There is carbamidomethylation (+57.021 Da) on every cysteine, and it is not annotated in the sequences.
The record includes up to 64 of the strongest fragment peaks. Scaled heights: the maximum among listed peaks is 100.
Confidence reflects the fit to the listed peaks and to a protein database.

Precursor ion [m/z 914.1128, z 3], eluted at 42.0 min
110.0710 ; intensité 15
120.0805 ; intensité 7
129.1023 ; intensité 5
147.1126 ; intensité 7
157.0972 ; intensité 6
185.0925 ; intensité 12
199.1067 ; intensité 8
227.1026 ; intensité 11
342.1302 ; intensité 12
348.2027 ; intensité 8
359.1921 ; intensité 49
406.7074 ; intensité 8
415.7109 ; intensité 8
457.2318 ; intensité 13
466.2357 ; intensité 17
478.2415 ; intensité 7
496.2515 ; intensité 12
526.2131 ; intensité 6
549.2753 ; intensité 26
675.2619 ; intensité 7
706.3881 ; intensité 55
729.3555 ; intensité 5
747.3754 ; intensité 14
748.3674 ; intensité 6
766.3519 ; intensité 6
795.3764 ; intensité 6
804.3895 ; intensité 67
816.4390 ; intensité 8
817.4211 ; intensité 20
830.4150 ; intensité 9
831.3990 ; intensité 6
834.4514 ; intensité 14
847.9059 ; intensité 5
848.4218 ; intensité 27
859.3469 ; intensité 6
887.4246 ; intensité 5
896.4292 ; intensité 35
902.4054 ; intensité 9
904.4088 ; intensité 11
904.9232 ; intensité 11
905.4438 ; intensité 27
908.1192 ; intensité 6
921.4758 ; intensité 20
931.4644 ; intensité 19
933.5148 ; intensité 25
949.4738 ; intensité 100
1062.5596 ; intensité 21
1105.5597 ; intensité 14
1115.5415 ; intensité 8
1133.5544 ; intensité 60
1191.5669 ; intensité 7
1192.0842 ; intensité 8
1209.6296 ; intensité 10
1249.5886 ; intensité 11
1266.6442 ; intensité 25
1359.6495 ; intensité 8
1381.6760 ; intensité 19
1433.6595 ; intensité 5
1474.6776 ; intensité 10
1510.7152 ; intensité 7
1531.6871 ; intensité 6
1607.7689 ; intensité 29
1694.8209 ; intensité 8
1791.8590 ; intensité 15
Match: TGRYAPTTTPSPEDGFEVQPLHPDK - firm
Modifications: none; Formula: C121H182N32O41; Calculated mass: 2739.3140 Da; Precursor mass error: +0.9 ppm; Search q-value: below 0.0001; From protein: Sodium- and chloride-dependent glycine transporter 1 (Slc6a9, P28571); Protein positions: 649-673; Species: Mus musculus; Neutral mass: 2739.317 Da; Residues the ladder does not order: T1-Y4, P6-T7, P20-L21, P23-D24
Marked peaks: imm H = 110.0710, imm F = 120.0805, y1-H2O = 129.1023, y1 = 147.1126, int PS-CO = 157.0972, int PS = 185.0925, int PT = 199.1067, int PE = 227.1026, int PED = 342.1302, int PLH = 348.2027, y3 = 359.1921, b8-H2O^2 = 415.7109, b9-H2O^2 = 466.2357, b4 = 478.2415, y4 = 496.2515, int PSPED = 526.2131, b5 = 549.2753, int PEDGFE = 675.2619, y6 = 706.3881, b7 = 747.3754, b15^2 = 766.3519, y14-H2O^2 = 795.3764, y14^2 = 804.3895, y7-H2O = 816.4390, y7-NH3 = 817.4211, b8-H2O = 830.4150, b8-NH3 = 831.3990, y7 = 834.4514, y15^2 = 847.9059, b8 = 848.4218, y16-H2O^2 = 887.4246, y16^2 = 896.4292, b17^2 = 904.4088, prec-H2O^3 = 908.1192, a9 = 921.4758, b9-H2O = 931.4644, y8 = 933.5148, b9 = 949.4738, y9 = 1062.5596, a11 = 1105.5597, b11-H2O = 1115.5415, b11 = 1133.5544, b22^2 = 1191.5669, y10 = 1209.6296, y11 = 1266.6442, b13 = 1359.6495, y12 = 1381.6760, b14 = 1474.6776, y13 = 1510.7152, b15 = 1531.6871, y14 = 1607.7689, y15 = 1694.8209, y16 = 1791.8590

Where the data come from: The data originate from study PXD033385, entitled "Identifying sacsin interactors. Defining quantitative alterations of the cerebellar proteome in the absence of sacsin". The study's record names Homo sapiens and Mus musculus. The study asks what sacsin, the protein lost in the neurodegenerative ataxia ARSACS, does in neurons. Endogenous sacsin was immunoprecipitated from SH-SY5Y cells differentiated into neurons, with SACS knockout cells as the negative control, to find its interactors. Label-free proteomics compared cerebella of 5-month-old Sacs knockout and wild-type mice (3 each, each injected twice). Sample details: strain: C57BL/6; material: cerebellum; genotype: Sacs knockout; extract: whole tissue lysate (8 M urea); method: Orbitrap Exploris 480. Digest: trypsin. The method of fragmentation was HCD.